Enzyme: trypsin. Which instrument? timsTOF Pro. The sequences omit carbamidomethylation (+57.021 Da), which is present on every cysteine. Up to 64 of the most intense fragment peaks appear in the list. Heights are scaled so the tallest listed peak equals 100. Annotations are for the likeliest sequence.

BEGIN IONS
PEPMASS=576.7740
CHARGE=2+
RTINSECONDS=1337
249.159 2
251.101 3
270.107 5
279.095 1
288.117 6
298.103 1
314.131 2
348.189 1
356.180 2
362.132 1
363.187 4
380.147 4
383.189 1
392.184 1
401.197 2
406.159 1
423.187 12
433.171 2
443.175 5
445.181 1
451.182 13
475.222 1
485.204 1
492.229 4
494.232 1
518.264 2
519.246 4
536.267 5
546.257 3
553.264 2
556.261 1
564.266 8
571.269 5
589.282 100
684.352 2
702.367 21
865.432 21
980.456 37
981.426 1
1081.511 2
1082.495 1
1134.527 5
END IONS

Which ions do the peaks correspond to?
363.187: y3+; 492.229: y4+; 589.282: y5+; 702.367: y6+; 865.432: y7+; 980.456: y8+; 1081.511: y9+; 288.117: b3+; 451.182: b4+; 564.266: b5+; 571.269: y5-H2O+; 684.352: y6-H2O+; 270.107: b3-H2O+; 433.171: b4-H2O+; 546.257: b5-H2O+; 423.187: a4+; 536.267: a5+; 251.101: int DY-CO; 279.095: int DY; 362.132: int TDY-H2O; 380.147: int TDY; 392.184: int DYI; 443.175: int PESE

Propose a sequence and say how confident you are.
ATDYIPESEK
How sure: 0.99

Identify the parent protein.
Azurin (SAMN05444388_105158, A0A1M5NXA0), residues 116 to 125 (not unique: other genes encoding it, 1).

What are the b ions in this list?
b3, b4 and b5.

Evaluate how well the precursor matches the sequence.
A theoretical m/z of 576.7746 puts the error at -1.0 ppm.

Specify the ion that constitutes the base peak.
mz=589.282; ion=y5+; description=the last 5 residues (PESEK), charge 1+